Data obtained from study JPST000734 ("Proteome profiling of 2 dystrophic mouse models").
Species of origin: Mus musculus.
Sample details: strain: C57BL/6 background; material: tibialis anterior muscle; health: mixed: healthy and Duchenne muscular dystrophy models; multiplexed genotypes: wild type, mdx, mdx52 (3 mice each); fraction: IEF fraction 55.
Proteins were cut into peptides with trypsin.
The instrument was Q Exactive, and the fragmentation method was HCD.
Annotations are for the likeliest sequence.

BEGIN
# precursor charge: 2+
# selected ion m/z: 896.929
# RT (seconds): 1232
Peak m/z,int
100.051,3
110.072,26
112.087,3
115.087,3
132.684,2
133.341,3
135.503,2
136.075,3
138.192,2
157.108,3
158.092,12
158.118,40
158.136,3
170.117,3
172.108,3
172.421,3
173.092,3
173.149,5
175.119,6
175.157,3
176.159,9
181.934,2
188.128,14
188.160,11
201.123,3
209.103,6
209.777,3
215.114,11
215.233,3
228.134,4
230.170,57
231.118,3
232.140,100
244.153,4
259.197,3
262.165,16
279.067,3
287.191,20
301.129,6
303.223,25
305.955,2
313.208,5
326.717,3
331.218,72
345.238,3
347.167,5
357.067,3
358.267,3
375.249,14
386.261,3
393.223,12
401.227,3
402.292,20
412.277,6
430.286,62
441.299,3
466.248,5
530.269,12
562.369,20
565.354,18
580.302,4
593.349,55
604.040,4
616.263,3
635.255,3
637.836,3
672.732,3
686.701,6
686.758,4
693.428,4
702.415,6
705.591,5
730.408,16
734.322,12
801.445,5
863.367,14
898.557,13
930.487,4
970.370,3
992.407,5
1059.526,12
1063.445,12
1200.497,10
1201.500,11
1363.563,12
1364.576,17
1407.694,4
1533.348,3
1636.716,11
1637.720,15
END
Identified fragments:
175.119  y1
232.140  y2
347.167  y3
635.255  y5
734.322  y6
863.367  y7
992.407  y8
1063.445  y9
1200.497  y10
1363.563  y11
331.218  b1
430.286  b2
593.349  b3
730.408  b4
801.445  b5
930.487  b6
1059.526  b7
530.269  b7^2
157.108  y1-H2O
158.092  y1-NH3
215.114  y2-NH3
412.277  b2-H2O
303.223  a1
402.292  a2
565.354  a3
702.415  a4
209.103  internal HA
228.134  internal VQ
301.129  internal YH
110.072  immonium H
112.087  immonium R-NH3
136.075  immonium Y
230.170  whole tag
1201.500  y10 13C
1364.576  y11 13C
Shortlist:
1. [+229.1629]-TVYHAEEVQC[+57.0215]DGR (confidence 0.99)
Mods: a TMT 6/10/11-plex tag on the N-terminus and carbamidomethylation on C10; Chemical formula: C72[13C]4H118N21[15N]O26S; Monoisotopic mass: 1791.8413 Da; Matched intensity: 66%; Cleavages seen: 11 of 12; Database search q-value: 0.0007; Protein: Cysteine and glycine-rich protein 2 (Csrp2, P97314); Position in protein: 16-28; Taxon: Mus musculus; Measured neutral mass: 1791.843 Da